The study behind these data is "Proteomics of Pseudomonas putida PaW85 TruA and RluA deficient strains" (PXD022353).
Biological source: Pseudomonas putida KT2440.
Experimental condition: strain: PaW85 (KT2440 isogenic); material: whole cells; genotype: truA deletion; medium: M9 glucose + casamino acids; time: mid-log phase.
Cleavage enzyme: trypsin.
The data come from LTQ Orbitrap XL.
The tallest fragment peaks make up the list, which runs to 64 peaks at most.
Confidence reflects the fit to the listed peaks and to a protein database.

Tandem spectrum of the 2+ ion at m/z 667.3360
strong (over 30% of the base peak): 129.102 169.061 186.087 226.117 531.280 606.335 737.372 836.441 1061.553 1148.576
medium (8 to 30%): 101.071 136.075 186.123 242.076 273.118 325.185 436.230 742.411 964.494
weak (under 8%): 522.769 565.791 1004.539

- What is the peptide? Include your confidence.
  1. GQSPQVMGLFNR, 0.99

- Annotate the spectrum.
  737.372 is y6; 531.280 is y9(2+); 186.087 is b2; 1061.553 is y9; 836.441 is y7; 606.335 is y5; 226.117 is internal PQ; 1148.576 is y10; 169.061 is b2-NH3; 273.118 is b3; 325.185 is internal PQV; 964.494 is y8; 436.230 is y3; 101.071 is Q immonium; 565.791 is y10-H2O(2+); 522.769 is y9-NH3(2+)

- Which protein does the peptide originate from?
  Short-chain dehydrogenase (PP_0738, Q88PW0), residues 127 to 138.

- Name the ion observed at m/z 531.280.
  m/z 531.280 corresponds to y9(2+), i.e. the last 9 residues (PQVMGLFNR), charge 2+.